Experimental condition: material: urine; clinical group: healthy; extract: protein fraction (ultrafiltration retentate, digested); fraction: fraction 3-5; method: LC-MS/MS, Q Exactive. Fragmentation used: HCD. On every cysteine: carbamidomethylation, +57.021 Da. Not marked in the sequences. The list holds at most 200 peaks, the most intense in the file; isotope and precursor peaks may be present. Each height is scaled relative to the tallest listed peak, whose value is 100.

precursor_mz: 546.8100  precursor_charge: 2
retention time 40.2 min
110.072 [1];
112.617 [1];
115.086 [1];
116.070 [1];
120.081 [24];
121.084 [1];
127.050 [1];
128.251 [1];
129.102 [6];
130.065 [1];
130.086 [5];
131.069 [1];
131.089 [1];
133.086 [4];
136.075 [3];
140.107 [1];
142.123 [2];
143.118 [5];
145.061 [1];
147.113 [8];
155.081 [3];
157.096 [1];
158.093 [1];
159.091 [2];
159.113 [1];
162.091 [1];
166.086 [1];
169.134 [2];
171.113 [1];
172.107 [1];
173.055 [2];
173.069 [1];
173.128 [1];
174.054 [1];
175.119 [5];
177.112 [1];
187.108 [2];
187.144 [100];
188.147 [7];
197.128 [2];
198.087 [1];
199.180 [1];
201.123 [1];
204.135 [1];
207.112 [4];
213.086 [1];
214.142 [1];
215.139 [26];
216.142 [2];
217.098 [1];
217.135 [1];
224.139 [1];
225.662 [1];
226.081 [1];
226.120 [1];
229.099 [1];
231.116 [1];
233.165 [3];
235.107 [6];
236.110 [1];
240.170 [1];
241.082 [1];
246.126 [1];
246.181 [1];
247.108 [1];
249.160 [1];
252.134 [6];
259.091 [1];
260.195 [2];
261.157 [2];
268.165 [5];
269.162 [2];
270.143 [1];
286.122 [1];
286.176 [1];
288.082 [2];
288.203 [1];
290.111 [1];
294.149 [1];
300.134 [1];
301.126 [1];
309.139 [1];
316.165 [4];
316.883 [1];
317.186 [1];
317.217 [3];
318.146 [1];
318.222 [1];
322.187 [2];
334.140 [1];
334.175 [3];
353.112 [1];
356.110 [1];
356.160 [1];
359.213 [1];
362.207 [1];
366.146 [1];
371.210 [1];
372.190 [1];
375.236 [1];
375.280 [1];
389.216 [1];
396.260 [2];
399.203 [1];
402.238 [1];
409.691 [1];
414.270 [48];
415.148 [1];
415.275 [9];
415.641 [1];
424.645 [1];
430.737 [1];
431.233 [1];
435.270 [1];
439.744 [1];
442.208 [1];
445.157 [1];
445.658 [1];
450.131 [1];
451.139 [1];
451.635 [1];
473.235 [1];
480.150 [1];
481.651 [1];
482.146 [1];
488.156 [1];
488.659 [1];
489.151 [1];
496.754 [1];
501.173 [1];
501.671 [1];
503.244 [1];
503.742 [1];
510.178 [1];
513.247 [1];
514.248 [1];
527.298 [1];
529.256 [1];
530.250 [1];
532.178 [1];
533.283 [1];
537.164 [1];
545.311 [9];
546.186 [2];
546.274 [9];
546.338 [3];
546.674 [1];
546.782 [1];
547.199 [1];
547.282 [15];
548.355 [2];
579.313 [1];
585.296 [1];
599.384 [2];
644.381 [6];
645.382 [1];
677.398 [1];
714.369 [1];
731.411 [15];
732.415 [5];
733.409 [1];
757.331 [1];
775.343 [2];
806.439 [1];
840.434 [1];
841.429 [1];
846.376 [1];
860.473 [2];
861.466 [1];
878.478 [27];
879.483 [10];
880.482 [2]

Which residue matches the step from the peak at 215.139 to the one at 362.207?
The gap is 147.068, which matches phenylalanine (F), residue mass 147.068.

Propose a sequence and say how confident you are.
TLFSVMPGLK (0.99)

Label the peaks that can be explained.
immonium F (120.08); immonium F+i (121.08); y1-H2O (129.10); y1-NH3 (130.09); y1-NH3+i (131.09); internal GL-CO (143.12); y1 (147.11); internal PG (155.08); internal SV-CO (159.11); internal GL (171.11); internal SV (187.11); a2 (187.14); a2+i (188.15); b2-H2O (197.13); internal FS-CO (207.11); b2 (215.14); b2+i (216.14); internal FS-H2O (217.10); internal MP (229.10); internal VM (231.12); internal FS (235.11); internal FS+i (236.11); y2 (260.20); internal PGL (268.17); internal MPG (286.12); internal FSV-H2O (316.17); y3 (317.22); internal SVM (318.15); y3+i (318.22); internal FSV (334.18); b3 (362.21); y4-H2O (396.26); internal MPGL (399.20); y4 (414.27); y4+i (415.28); y8-H2O^2 (430.74); b4-H2O (431.23); y8^2 (439.74); y6 (644.38); y6+i (645.38); y7 (731.41); y7+i (732.42); y8-H2O (860.47); y8 (878.48); y8+i (879.48); y8+2i (880.48)

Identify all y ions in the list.
y1, y2, y3, y4, y6, y7 and y8.

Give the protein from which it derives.
Inter-alpha-trypsin inhibitor heavy chain H4 (ITIH4, Q14624), residues 817 to 826.